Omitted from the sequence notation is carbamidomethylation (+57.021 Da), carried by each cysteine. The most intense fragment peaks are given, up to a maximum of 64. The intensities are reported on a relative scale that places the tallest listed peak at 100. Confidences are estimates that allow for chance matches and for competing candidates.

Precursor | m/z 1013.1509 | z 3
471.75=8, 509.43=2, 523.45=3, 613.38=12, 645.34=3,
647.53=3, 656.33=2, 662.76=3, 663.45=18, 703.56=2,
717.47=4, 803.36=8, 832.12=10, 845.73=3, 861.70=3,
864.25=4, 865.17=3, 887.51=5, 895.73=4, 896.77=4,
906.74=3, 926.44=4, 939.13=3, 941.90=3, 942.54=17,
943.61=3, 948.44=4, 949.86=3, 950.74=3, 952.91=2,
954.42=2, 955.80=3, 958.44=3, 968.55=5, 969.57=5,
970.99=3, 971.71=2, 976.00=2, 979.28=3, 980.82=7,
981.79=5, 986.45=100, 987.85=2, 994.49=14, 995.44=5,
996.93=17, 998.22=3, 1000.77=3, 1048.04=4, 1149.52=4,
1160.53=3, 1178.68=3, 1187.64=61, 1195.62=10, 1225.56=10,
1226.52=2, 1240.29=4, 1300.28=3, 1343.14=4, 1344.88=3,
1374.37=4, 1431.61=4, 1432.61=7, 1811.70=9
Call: unidentified

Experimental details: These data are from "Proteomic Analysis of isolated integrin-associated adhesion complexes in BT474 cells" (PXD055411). Species: Homo sapiens. Sample details: strain: BT474; material: isolated integrin-associated adhesion complexes. Which instrument? LTQ FT. The fragment scans are low resolution (about ±0.5 m/z).